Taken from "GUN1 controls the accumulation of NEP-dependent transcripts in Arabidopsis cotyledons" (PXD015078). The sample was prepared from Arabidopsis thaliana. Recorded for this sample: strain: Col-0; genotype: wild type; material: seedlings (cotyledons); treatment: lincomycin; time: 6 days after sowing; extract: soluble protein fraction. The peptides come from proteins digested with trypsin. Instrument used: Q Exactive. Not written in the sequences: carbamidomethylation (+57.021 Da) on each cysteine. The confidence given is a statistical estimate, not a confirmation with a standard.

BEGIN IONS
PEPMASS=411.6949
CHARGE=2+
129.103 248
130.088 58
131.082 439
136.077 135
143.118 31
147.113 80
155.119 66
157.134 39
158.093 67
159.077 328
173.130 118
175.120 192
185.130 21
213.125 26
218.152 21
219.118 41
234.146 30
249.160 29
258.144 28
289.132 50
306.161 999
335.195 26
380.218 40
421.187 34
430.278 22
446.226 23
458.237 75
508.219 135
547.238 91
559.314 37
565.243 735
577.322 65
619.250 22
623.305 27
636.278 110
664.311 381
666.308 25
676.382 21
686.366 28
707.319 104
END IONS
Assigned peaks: 175.120 (y1) | 306.161 (y2) | 421.187 (y3) | 508.219 (y4) | 565.243 (y5) | 664.311 (y6) | 159.077 (b2) | 258.144 (b3) | 158.093 (y1-NH3) | 289.132 (y2-NH3) | 547.238 (y5-H2O) | 131.082 (a2)
Likeliest peptide: SAVGSDMR [very high]
Modified residues: none; Molecular formula: C31H55N11O13S; Cleavages seen: 6 of 7; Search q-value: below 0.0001; Observed mass: 821.375 Da; Order not shown by the fragments: S1-A2